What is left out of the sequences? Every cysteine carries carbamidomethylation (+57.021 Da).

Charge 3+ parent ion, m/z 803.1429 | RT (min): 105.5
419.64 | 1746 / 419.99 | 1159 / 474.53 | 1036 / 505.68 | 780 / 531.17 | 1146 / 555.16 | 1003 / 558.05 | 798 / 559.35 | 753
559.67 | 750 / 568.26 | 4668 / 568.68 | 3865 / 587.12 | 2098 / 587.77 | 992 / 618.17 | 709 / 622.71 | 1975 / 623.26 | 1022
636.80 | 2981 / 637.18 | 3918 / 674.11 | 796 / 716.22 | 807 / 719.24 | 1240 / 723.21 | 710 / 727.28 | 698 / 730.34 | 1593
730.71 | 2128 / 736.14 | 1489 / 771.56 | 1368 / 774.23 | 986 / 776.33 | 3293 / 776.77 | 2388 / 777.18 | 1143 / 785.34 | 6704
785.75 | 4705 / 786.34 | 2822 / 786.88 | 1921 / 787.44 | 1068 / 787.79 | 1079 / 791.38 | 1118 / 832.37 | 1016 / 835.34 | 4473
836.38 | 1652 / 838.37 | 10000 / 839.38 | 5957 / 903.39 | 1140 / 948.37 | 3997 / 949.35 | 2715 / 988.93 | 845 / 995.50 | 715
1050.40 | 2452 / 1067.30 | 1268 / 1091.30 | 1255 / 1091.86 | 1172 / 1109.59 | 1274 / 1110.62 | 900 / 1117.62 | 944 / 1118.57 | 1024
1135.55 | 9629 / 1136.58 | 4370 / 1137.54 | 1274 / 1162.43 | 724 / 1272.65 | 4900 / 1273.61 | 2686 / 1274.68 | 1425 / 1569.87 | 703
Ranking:
#1 LRPIIVVGFGGYPTVPPLLAATR	0.90
Mods: none; Molecular formula: C115H187N29O27; Calculated mass: 2406.4151 Da; Mass error: -3.4 ppm; Bond coverage: 6 of 22; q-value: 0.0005; Protein match: UDP-N-acetylglucosamine--N-acetylmuramyl-(pentapeptide) pyrophosphoryl-undecaprenol N-acetylglucosamine transferase (murG, A0A7Y2W6N6); Protein positions: 91-113; Measured neutral mass: 2406.407 Da
What each peak is: 531.17 (y5), 838.37 (y8), 419.64 (y8²⁺), 1135.55 (y11), 568.26 (y11²⁺), 791.38 (b7), 1109.59 (b11), 555.16 (b11²⁺), 1272.65 (b12), 637.18 (b12²⁺), 736.14 (b14²⁺), 1569.87 (b15), 785.34 (b15²⁺), 723.21 (y7-H2O), 1118.57 (y11-NH3), 559.35 (y11-H2O²⁺), 771.56 (y15-H2O²⁺), 776.33 (b15-H2O²⁺), 1117.62 (b22²⁺ or y11-H2O), 839.38 (y8+i), 1110.62 (b11+i), 1136.58 (y11+i), 1273.61 (b12+i)

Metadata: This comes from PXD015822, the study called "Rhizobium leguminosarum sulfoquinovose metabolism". Sample organism: Rhizobium cf. leguminosarum. Experimental condition: material: whole cell lysate; treatment: sulfoquinovose. Digest: trypsin. The measurements used LTQ Orbitrap Elite as the mass spectrometer and CID for fragmentation. MS2 resolution: low (0.5 m/z tolerance).